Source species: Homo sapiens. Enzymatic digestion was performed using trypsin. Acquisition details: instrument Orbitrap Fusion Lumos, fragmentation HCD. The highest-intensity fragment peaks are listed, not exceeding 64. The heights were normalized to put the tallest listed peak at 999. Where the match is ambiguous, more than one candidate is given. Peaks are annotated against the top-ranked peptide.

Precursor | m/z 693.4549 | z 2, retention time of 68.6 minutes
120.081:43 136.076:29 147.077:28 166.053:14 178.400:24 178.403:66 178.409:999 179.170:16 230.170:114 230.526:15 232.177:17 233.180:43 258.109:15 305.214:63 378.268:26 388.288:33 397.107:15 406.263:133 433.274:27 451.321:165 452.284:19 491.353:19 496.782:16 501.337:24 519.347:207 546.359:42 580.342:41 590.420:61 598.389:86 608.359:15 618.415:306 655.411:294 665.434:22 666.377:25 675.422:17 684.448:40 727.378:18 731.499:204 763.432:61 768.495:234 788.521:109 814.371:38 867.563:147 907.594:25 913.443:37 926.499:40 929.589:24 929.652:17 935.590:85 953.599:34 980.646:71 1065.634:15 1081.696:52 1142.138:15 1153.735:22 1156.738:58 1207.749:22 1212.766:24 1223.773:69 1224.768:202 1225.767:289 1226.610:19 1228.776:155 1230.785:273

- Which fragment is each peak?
  y1+ 451.321; y2+ 598.389; y3+ 655.411; y4+ 768.495; y5+ 867.563; y6+ 980.646; b1+ 406.263; b2+ 519.347; b3+ 618.415; b4+ 731.499; b5+ 788.521; b6+ 935.590; b2-H2O+ 501.337; a1+ 378.268; a2+ 491.353; a3+ 590.420; a6+ 907.594; precursor-H2O++ 684.448; imm F 120.081; whole tag 305.214

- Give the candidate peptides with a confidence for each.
  - [TMTpro]-TLVLGFK[TMTpro] [almost certain, 99%]

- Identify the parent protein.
  Solute carrier family 12 member 2 (SLC12A2, P55011), residues 883 to 889.

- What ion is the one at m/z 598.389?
  The signal at m/z 598.389 corresponds to y2+, namely the last 2 residues (FK), charge 1+.

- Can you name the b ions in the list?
  b1, b2, b3, b4, b5 and b6.